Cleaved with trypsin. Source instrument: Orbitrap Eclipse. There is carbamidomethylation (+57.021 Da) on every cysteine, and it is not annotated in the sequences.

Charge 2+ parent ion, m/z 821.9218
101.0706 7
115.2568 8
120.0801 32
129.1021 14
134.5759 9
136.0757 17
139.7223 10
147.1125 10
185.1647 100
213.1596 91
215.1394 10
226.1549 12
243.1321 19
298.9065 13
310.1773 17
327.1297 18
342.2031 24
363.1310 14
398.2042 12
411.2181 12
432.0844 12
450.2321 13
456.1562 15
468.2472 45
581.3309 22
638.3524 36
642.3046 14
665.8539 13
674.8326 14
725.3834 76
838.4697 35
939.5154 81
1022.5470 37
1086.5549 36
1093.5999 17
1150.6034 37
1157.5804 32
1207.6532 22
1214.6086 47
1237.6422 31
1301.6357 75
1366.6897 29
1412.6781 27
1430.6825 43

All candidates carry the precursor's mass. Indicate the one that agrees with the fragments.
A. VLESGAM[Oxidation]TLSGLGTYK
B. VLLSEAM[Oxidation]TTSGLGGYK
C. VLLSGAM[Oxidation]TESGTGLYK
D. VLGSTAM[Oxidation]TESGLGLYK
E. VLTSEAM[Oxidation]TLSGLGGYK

A fits best. Count of matched b and y ions: 16 for A, 4 for B, 7 for C, 4 for D and 4 for E.

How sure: 0.99
Peak assignments: 129.1021 (y1-H2O) | 136.0757 (Y immonium) | 147.1125 (y1) | 185.1647 (a2) | 213.1596 (b2) | 215.1394 (int TL) | 243.1321 (int LE) | 310.1773 (y2) | 342.2031 (b3) | 363.1310 (int SGAM[Oxidation]) | 411.2181 (y3) | 450.2321 (y4-H2O) | 468.2472 (y4) | 581.3309 (y5) | 638.3524 (y6) | 725.3834 (y7) | 838.4697 (y8) | 939.5154 (y9) | 1022.5470 (y10-CH4SO) | 1086.5549 (y10) | 1150.6034 (y12-CH4SO) | 1157.5804 (y11) | 1214.6086 (y12) | 1237.6422 (y13-CH4SO) | 1301.6357 (y13) | 1366.6897 (y14-CH4SO) | 1412.6781 (y14-H2O) | 1430.6825 (y14)